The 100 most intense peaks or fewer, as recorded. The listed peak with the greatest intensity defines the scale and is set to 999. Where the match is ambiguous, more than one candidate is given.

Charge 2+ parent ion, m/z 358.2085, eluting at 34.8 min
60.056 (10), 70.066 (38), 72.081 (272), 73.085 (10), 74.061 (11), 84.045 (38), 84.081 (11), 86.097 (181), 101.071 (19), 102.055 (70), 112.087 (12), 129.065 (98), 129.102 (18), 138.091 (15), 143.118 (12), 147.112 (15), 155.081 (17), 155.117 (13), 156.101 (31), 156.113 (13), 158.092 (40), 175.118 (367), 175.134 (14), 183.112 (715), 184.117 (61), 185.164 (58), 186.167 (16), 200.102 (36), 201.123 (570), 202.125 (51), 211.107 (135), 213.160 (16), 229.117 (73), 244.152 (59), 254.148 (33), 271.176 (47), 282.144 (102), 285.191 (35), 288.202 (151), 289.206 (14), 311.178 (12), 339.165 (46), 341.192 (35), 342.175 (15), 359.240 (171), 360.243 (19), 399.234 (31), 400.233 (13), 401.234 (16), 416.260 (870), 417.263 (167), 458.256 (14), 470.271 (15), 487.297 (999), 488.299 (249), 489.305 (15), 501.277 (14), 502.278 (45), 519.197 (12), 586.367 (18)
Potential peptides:
* EVAGAIR - 0.99
Chemical formula: C30H54N10O10 | Calculated monoisotopic mass: 714.4024 Da | Precursor mass error: +0.0 ppm | Share of listed intensity explained: 76% | Backbone bonds with an ion: 5 of 6 | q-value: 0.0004 | Neutral mass: 714.402 Da | Stretches of unproven order: G4-A5
Interpreted peaks: y1 = 175.118, y2 = 288.202, y4 = 416.260, y5 = 487.297, y5(2+) = 244.152, y6 = 586.367, b2 = 229.117, y1-NH3 = 158.092, y2-NH3 = 271.176, y4-NH3 = 399.234, y5-NH3 = 470.271, b2-H2O = 211.107, b3-H2O = 282.144, b4-H2O = 339.165, a1 = 102.055, a2 = 201.123, internal-AG-CO = 101.071, internal-AG = 129.065, internal-AGA = 200.102, imm. V = 72.081, imm. E-H2O = 84.045, imm. L/I = 86.097, imm. R-NH3 = 112.087, imm. V iso1 = 73.085, a2 iso1 = 202.125, y2 iso1 = 289.206, y4 iso1 = 417.263, y5 iso1 = 488.299, y5 iso2 = 489.305

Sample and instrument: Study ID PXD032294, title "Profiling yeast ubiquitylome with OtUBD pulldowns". Sample source (organism): Saccharomyces cerevisiae. Digest: trypsin. Instrument for these spectra: Q Exactive.